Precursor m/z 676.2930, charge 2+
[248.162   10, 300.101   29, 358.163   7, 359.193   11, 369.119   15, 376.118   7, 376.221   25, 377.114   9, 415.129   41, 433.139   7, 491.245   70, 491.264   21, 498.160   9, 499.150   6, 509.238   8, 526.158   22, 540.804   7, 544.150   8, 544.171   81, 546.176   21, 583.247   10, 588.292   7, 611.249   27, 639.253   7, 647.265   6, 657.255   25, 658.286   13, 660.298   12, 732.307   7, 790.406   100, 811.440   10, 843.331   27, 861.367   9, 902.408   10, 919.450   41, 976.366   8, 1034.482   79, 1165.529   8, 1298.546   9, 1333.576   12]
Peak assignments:
ion	m/z
y2+	248.16
b3-H2O+	300.10
internal-DEL	358.16
y3-NH3+	359.19
internal-MDE	376.12
y3+	376.22
b4-H2O+	415.13
b4+	433.14
y4+	491.25
y8-NH3++	509.24
b5-H2O+	544.17
b6-H2O+	657.26
y5-NH3+	660.30
y6+	790.41
b7-H2O+	843.33
y7-NH3+	902.41
y7+	919.45
b8+	976.37
y8+	1034.48
y9+	1165.53
Top hit: EGMDELWDQTK
Confidence: confident
Modified residues: none
Explained intensity: 72%
Bonds covered: 7 of 10
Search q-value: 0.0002
From protein: Aspartate-semialdehyde dehydrogenase (asd, A0A0H3C356)
Taxon: Caulobacter vibrioides
Stretches of unproven order: E1-G2, L6-W7, T10-K11

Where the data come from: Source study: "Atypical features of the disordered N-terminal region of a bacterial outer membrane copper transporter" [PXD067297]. The sample was prepared from Caulobacter vibrioides NA1000. Recorded for this sample: strain: NA1000; medium: PYE. Proteins were proteolysed with trypsin. MS used: timsTOF Pro.